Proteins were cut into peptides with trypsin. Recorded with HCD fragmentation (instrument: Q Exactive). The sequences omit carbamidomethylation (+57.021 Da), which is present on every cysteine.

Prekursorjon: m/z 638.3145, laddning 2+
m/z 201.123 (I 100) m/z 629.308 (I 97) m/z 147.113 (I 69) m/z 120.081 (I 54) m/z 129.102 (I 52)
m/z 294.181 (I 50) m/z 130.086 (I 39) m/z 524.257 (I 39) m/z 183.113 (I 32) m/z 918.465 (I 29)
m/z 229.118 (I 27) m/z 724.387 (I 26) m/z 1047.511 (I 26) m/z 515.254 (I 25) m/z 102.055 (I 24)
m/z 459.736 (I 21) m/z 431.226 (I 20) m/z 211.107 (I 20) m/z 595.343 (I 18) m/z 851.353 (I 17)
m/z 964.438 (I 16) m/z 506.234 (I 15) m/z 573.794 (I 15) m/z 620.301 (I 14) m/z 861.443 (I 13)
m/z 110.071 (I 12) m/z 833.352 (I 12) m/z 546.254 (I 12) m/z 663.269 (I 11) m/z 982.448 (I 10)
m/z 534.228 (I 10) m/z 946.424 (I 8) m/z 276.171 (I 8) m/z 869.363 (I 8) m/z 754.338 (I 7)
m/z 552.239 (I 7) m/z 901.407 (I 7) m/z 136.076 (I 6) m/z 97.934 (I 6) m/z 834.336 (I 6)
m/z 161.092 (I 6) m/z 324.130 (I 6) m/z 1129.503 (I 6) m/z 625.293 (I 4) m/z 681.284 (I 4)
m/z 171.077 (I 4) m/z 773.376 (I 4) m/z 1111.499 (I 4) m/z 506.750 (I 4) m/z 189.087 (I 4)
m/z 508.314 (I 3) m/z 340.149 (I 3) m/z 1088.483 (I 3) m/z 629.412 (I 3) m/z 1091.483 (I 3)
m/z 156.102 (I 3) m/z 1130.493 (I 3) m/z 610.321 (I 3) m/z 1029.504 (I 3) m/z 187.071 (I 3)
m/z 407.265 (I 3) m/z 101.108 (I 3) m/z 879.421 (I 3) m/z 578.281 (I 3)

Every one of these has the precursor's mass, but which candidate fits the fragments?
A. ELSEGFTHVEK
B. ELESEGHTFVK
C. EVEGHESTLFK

It is C, EVEGHESTLFK. In terms of matched b and y ions, the counts are 4 for A, 3 for B and 19 for C.

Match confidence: 0.99
What each peak is: 101.108: immonium K, 102.055: a1, 110.071: immonium H, 120.081: immonium F, 129.102: y1-H2O, 130.086: y1-NH3, 147.113: y1, 161.092: int ST-CO, 171.077: int ST-H2O, 187.071: int EG, 189.087: int ST, 201.123: a2, 211.107: b2-H2O, 229.118: b2, 276.171: y2-H2O, 294.181: y2, 324.130: int EGH, 340.149: b3-H2O, 407.265: y3, 431.226: y7++, 459.736: y8++, 508.314: y4, 515.254: y9-H2O++, 524.257: y9++, 534.228: b5-H2O, 552.239: b5, 573.794: y10++, 595.343: y5, 629.308: prec-H2O++, 663.269: b6-H2O, 681.284: b6, 724.387: y6, 851.353: b8-H2O, 861.443: y7, 869.363: b8, 918.465: y8, 964.438: b9-H2O, 982.448: b9, 1029.504: y9-H2O, 1047.511: y9, 1111.499: b10-H2O, 1129.503: b10